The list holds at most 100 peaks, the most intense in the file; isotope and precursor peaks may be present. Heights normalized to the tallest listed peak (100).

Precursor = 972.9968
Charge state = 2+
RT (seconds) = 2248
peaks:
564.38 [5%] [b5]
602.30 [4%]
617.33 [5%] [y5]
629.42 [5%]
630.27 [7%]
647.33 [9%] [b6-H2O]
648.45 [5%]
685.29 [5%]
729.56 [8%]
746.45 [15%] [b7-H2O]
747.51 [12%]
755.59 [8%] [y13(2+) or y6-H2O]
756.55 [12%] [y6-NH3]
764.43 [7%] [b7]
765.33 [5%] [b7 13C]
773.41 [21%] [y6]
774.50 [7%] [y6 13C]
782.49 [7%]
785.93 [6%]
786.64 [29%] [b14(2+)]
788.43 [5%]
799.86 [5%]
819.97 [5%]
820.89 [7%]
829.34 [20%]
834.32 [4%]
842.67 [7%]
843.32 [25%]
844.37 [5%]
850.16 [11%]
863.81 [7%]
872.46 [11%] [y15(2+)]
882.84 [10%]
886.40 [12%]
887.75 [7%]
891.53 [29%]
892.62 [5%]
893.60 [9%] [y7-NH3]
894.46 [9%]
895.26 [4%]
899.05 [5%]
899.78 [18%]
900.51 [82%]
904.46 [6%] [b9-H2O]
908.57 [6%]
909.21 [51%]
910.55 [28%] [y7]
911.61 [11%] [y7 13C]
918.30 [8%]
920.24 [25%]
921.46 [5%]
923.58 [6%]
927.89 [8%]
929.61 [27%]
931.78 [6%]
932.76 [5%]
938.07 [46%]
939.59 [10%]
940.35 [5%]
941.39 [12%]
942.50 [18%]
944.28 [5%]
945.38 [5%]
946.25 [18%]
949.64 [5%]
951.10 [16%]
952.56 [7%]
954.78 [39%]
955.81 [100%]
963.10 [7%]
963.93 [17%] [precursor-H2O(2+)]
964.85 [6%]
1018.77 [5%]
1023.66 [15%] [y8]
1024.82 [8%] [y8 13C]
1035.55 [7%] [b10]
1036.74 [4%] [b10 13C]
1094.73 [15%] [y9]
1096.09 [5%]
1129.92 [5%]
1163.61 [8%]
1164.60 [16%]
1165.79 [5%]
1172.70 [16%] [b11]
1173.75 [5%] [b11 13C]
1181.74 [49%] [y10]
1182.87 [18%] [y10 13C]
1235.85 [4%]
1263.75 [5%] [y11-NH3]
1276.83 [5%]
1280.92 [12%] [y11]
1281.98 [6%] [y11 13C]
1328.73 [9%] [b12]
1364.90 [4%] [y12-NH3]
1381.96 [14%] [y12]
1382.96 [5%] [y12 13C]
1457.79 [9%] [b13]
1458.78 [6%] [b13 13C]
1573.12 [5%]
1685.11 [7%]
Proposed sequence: [Carbamidomethyl]-GSSFQTVSALHRENLNK
How sure: low
Could also be: none in contention
Neutral mass: 1943.979 Da

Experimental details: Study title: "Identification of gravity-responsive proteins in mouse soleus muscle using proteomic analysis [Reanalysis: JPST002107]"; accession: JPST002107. Species sampled: Mus musculus. The protease used was trypsin. Precursors were fragmented using CID; instrument: LTQ Orbitrap Elite. Fragment tolerance: 0.5 m/z.